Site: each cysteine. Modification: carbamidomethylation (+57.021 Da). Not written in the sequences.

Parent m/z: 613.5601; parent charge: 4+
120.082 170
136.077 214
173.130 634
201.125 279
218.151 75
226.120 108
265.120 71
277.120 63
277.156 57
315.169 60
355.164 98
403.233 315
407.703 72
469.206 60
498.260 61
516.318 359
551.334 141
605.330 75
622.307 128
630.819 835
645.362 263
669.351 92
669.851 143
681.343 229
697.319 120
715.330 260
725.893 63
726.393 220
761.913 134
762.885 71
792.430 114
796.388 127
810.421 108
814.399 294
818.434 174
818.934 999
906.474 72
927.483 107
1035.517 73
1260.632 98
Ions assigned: 218.15 -> y2, 403.23 -> y4, 516.32 -> y5, 645.36 -> y6, 792.43 -> y7, 906.47 -> y8, 1035.52 -> y9, 1260.63 -> y11, 630.82 -> y11++, 681.34 -> y12++, 715.33 -> b7, 814.40 -> b8, 927.48 -> b9, 201.13 -> y2-NH3, 622.31 -> y11-NH3++, 697.32 -> b7-H2O, 796.39 -> b8-H2O, 226.12 -> int(QP), 265.12 -> int(YT), 277.12 -> int(FE), 277.16 -> int(IY), 355.16 -> int(QPE), 469.21 -> int(PQEN), 498.26 -> int(PETAV), 120.08 -> F immonium, 136.08 -> Y immonium
Assignment: TSQPETAVIYTPQENFEIGQAK
Match confidence: 99%
Also possible: nothing close
Elemental formula: C108H167N27O38
Calculated monoisotopic mass: 2450.1965 Da
Precursor error: +6.0 ppm
Backbone bonds with an ion: 12 of 21
Source protein: Transketolase-like protein 2 (TKTL2, Q9H0I9)
Protein's organism: Homo sapiens
Measured neutral mass: 2450.211 Da
Order not shown by the fragments: T1-A7, P12-Q13, G19-Q20, A21-K22

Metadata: Sample species: Homo sapiens. Peptides were produced with trypsin as the protease. Fragmentation = HCD.